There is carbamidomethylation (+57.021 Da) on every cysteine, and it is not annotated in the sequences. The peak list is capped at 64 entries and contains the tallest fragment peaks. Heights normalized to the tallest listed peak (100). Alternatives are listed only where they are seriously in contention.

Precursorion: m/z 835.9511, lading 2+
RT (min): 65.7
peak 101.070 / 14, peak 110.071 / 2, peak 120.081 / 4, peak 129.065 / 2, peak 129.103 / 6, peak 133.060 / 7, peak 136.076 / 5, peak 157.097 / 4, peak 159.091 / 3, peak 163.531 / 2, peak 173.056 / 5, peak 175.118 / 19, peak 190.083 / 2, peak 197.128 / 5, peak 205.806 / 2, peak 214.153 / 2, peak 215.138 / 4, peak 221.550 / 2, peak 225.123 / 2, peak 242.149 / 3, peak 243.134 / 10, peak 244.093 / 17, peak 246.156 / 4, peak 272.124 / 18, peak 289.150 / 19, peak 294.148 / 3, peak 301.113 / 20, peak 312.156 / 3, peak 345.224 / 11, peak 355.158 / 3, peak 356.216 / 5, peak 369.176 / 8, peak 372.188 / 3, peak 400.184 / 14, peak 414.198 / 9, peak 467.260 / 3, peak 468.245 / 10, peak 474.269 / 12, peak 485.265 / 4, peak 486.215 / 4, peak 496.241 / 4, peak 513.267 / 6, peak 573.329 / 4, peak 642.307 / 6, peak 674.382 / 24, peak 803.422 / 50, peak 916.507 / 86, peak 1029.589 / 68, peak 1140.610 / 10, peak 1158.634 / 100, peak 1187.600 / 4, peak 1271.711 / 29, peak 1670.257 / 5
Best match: VGDQLEIIETVEVAR, high, 99%
Precursor error: -0.6 ppm
Matched intensity: 86%
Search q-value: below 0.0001
Source protein: Translation initiation factor IF-2 (infB, A0AA87TFZ0)
Location: 867-881
Measured neutral mass: 1669.888 Da
Order taken from the database: V1-G2
Identified fragments: Imm-Q 101.070, a2 129.103, b2 157.097, internal-GD 173.056, y1 175.118, internal-QL-CO 214.153, internal-LE-CO 215.138, internal-LE-H2O 225.123, internal-QL 242.149, internal-LE 243.134, internal-DQ 244.093, y2 246.156, b3 272.124, internal-GDQ 301.113, y3 345.224, internal-LEI 356.216, a4 372.188, b4 400.184, internal-GDQL 414.198, y4 474.269, internal-DQLE 486.215, b5-NH3 496.241, b5 513.267, y5 573.329, b6 642.307, y6 674.382, y7 803.422, y8 916.507, y9 1029.589, y10-H2O 1140.610, y10 1158.634, y11 1271.711

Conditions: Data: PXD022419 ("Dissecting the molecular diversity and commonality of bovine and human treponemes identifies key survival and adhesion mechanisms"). Recorded for this sample: material: cell pellet. Protease: trypsin. MS instrument: Q Exactive.